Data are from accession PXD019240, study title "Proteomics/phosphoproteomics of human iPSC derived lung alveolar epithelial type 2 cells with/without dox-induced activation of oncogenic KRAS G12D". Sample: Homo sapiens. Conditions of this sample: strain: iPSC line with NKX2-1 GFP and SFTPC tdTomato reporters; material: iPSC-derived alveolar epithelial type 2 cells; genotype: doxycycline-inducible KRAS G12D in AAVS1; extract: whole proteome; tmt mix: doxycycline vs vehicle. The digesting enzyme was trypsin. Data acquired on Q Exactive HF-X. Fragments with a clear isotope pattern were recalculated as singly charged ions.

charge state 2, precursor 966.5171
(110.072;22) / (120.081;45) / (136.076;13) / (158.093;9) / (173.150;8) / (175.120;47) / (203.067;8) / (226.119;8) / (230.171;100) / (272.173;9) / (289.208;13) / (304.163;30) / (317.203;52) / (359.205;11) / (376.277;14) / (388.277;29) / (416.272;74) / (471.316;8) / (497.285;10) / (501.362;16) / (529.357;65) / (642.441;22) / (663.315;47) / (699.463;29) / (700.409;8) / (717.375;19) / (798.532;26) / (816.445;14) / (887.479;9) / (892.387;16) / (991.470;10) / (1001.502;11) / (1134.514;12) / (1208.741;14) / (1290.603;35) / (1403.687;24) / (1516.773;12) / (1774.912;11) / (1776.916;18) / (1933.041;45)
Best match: [TMT6plex]-SVIIGVIEGGDVMEER
Probability correct: 99%
Calculated mass: 1931.0237 Da
Share of listed intensity explained: 68%
Bond coverage: 10 of 15
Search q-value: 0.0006
Protein: Queuine tRNA-ribosyltransferase accessory subunit 2 (QTRT2, Q9H974)
Taxon: Homo sapiens
Observed mass: 1931.020 Da
Order not shown by the fragments: I7-E8, G9-D11, V12-E14
Assigned peaks: 158.093 y1-NH3, 175.120 y1, 230.171 whole tag, 289.208 a1, 304.163 y2, 317.203 b1, 388.277 a2, 416.272 b2, 501.362 a3, 529.357 b3, 642.441 b4, 663.315 y5, 699.463 b5, 798.532 b6, 892.387 y8, 1134.514 y10, 1290.603 y12, 1403.687 y13, 1516.773 y14